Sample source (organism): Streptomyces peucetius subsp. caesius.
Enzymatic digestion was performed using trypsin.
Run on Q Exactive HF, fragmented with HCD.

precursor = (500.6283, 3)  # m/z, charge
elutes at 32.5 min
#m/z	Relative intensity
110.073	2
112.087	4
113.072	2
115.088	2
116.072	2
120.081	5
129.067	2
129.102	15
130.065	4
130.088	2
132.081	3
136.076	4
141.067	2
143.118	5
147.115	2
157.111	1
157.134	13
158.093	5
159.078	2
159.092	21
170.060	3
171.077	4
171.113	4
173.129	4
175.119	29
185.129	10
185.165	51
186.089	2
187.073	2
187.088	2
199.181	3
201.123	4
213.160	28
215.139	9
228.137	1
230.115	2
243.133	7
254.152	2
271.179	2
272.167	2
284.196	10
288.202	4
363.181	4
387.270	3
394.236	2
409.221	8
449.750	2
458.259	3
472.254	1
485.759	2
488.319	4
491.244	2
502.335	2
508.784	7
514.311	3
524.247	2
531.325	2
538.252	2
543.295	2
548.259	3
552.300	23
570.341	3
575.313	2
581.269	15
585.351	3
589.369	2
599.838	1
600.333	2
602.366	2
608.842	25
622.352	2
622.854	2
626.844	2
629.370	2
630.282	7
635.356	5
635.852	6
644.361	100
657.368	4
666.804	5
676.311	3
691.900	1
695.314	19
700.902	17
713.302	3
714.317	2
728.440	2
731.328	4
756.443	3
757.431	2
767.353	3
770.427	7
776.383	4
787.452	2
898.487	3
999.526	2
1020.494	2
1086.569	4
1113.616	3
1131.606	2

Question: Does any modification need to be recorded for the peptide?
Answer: No, none.

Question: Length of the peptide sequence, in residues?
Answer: It contains 14 residues.

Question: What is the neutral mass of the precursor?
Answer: Computed: 1498.863 Da. Method: (m/z − 1.00728) × 3.

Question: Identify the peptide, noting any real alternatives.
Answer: VLALSTQGQASLRR
Conf.: 0.98

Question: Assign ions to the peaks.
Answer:
- 112.09: imm. R-NH3
- 141.07: int(AS-H2O)
- 157.13: int(LA-CO)
- 158.09: y1-NH3
- 159.08: int(AS)
- 173.13: int(LS-CO)
- 175.12: y1
- 185.13: int(LA)
- 185.17: a2
- 186.09: int(QG)
- 201.12: int(LS)
- 213.16: b2
- 230.12: int(TQ)
- 284.20: b3
- 449.75: y8-NH3++
- 458.26: y8++
- 508.78: y9++
- 514.31: y4-NH3
- 543.30: y10-H2O++
- 552.30: y10++
- 599.84: y11-H2O++
- 600.33: y11-NH3++
- 608.84: y11++
- 635.36: y12-H2O++
- 635.85: y12-NH3++
- 644.36: y12++
- 691.90: y13-H2O++
- 700.90: y13++
- 787.45: y7
- 999.53: y9-NH3
- 1086.57: y10-NH3

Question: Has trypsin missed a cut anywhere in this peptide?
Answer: missed=1; after R13.

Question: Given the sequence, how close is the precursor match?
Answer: The computed m/z is 500.6266; the error is therefore +3.4 ppm.

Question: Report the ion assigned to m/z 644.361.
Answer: The peak at m/z 644.361 is the ion y12++, which here means the last 12 residues (ALSTQGQASLRR), charge 2+.

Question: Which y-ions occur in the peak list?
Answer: y1, y7, y8, y9, y10, y11, y12 and y13.